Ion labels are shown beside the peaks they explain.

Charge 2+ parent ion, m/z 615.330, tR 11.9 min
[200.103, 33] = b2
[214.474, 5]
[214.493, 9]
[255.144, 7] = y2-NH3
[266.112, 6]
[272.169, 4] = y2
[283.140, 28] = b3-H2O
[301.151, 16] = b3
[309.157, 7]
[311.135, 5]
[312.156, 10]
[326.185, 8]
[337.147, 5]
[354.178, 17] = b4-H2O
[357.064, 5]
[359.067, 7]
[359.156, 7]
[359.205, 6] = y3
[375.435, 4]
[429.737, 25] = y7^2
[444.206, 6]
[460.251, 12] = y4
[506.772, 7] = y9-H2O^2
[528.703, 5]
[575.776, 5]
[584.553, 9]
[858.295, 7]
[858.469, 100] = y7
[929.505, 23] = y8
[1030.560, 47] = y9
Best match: AQTAPTK(lac)TSPR
Conf.: moderate
Neutral mass: 1228.645 Da

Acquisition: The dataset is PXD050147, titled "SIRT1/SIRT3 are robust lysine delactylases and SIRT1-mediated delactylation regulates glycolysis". The sample was taken from Homo sapiens. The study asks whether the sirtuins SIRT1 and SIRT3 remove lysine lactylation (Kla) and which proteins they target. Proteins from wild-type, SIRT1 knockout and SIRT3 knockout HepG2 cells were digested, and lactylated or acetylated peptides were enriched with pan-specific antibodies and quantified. Recorded for this sample: strain: HepG2; material: cells; health: hepatoblastoma; genotype: SIRT1 knockout; extract: lysine lactylation peptide enrichment (pan anti-Kla). Proteins were subjected to digestion with trypsin. Fragmentation: HCD; instrument: Q Exactive HF.